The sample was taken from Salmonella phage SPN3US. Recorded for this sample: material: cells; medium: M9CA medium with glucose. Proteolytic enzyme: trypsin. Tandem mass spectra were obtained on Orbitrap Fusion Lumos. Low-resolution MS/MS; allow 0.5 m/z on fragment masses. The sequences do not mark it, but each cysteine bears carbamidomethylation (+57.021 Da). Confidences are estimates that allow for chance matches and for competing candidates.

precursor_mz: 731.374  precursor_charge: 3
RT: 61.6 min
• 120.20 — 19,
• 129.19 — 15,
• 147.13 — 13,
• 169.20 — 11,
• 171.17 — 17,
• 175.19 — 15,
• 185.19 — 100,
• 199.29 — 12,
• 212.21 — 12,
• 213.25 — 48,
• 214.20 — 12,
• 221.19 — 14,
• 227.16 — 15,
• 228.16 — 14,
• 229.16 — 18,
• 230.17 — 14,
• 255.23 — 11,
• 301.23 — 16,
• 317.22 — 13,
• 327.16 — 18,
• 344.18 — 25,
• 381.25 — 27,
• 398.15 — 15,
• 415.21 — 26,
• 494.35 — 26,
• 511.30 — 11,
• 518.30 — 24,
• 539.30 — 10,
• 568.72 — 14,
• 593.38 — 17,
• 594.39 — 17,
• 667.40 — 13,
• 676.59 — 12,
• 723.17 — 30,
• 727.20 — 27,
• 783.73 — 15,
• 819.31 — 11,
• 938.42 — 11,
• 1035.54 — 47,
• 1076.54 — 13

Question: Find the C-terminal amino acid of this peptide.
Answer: Lysine (K).

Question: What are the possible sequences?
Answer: {"VLNNDAITFQTTSGHVISM[Oxidation]K": 0.99}

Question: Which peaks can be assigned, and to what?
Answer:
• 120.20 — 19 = immonium F,
• 129.19 — 15 = y1-H2O,
• 147.13 — 13 = y1,
• 169.20 — 11 = unknown,
• 171.17 — 17 = unknown,
• 175.19 — 15 = unknown,
• 185.19 — 100 = a2,
• 199.29 — 12 = unknown,
• 212.21 — 12 = unknown,
• 213.25 — 48 = b2,
• 214.20 — 12 = unknown,
• 221.19 — 14 = b4 2+,
• 227.16 — 15 = unknown,
• 228.16 — 14 = unknown,
• 229.16 — 18 = unknown,
• 230.17 — 14 = unknown,
• 255.23 — 11 = unknown,
• 301.23 — 16 = unknown,
• 317.22 — 13 = unknown,
• 327.16 — 18 = b3,
• 344.18 — 25 = unknown,
• 381.25 — 27 = y3,
• 398.15 — 15 = unknown,
• 415.21 — 26 = unknown,
• 494.35 — 26 = y4,
• 511.30 — 11 = unknown,
• 518.30 — 24 = unknown,
• 539.30 — 10 = unknown,
• 568.72 — 14 = unknown,
• 593.38 — 17 = y5,
• 594.39 — 17 = unknown,
• 667.40 — 13 = y12-H2O 2+,
• 676.59 — 12 = y12 2+,
• 723.17 — 30 = unknown,
• 727.20 — 27 = y13 2+,
• 783.73 — 15 = y14 2+,
• 819.31 — 11 = y15 2+,
• 938.42 — 11 = unknown,
• 1035.54 — 47 = unknown,
• 1076.54 — 13 = y10

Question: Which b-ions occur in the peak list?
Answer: b2, b3 and b4.

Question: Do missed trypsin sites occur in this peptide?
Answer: The peptide contains none.